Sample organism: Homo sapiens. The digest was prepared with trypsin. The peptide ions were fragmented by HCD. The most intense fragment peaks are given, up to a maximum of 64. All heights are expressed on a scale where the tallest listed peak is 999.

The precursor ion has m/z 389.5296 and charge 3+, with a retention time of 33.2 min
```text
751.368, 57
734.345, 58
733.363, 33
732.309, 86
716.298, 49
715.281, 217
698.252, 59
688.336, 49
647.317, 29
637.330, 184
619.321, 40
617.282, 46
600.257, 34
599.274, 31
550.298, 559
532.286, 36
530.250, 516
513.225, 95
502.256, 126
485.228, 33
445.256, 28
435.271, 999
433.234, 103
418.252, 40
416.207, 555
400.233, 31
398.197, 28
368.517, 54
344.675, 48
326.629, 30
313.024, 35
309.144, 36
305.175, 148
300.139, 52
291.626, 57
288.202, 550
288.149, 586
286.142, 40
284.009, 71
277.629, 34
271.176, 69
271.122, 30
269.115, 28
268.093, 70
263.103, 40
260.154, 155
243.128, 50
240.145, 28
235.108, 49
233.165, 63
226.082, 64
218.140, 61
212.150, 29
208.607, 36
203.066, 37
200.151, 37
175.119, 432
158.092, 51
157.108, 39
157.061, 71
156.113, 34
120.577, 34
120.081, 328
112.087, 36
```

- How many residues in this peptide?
  The peptide is 9 residues long.

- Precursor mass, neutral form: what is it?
  Applying (m/z − 1.00728) × 3 yields 1165.567 Da.

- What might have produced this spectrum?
  - RMQNSDFLR, 99%

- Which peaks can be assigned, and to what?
  Imm-R-NH3 112.087 | Imm-F 120.081 | y1-H2O 157.108 | y1-NH3 158.092 | y1 175.119 | int SD 203.066 | b3²⁺ 208.607 | y3²⁺ 218.140 | int DF-CO 235.108 | a2 260.154 | int DF 263.103 | b2-NH3 271.122 | y2-NH3 271.176 | b2 288.149 | y2 288.202 | b5-H2O²⁺ 300.139 | b5²⁺ 309.144 | b3-H2O 398.197 | b3 416.207 | y3 435.271 | a4 502.256 | b4-NH3 513.225 | b4 530.250 | y4-H2O 532.286 | y4 550.298 | b5-H2O 599.274 | b5-NH3 600.257 | b5 617.282 | y5-H2O 619.321 | y5 637.330 | b6-NH3 715.281 | b6 732.309 | y6-H2O 733.363 | y6-NH3 734.345 | y6 751.368

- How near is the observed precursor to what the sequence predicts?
  The calculated m/z equals 389.5294; accordingly, the error equals +0.6 ppm.